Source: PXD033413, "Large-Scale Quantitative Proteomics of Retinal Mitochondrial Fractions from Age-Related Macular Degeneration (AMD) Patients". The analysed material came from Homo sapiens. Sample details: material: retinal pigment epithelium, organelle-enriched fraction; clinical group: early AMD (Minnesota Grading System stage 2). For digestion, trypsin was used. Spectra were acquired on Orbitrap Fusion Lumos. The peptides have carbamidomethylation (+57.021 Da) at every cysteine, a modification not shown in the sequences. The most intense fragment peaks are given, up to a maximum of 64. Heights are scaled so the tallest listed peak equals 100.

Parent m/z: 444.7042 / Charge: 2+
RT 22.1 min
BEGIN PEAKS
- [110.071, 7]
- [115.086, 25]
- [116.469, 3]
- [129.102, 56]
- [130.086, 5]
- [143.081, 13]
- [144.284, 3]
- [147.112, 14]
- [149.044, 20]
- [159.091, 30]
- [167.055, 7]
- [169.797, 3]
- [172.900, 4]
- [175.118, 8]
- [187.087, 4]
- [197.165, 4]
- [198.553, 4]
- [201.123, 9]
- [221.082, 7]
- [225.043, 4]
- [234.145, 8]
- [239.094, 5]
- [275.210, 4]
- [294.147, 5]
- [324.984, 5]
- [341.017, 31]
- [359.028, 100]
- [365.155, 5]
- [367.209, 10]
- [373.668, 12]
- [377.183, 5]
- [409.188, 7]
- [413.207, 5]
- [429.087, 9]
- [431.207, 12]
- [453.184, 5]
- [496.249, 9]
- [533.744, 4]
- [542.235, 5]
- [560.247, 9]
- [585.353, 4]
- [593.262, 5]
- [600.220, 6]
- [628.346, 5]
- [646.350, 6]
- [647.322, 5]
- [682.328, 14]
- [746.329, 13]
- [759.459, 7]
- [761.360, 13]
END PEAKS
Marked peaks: 147.112 (y1), 294.147 (y2), 431.207 (y3), 560.247 (y4), 746.329 (y5), 373.668 (y5 2+), 409.188 (y6 2+), 143.081 (b2), 129.102 (y1-H2O), 130.086 (y1-NH3), 367.209 (y3-CH4SO), 496.249 (y4-CH4SO), 542.235 (y4-H2O), 682.328 (y5-CH4SO), 365.155 (y5-NH3 2+), 115.086 (a2), 453.184 (internal-WEH), 600.220 (internal-WEHM(+15.99)), 110.071 (immonium H), 159.091 (immonium W)
Hits:
- AAWEHM(+15.99)K | 0.99
Chemical formula: C39H57N11O11S
Calculated mass: 887.3960 Da
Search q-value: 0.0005
Neutral mass: 887.394 Da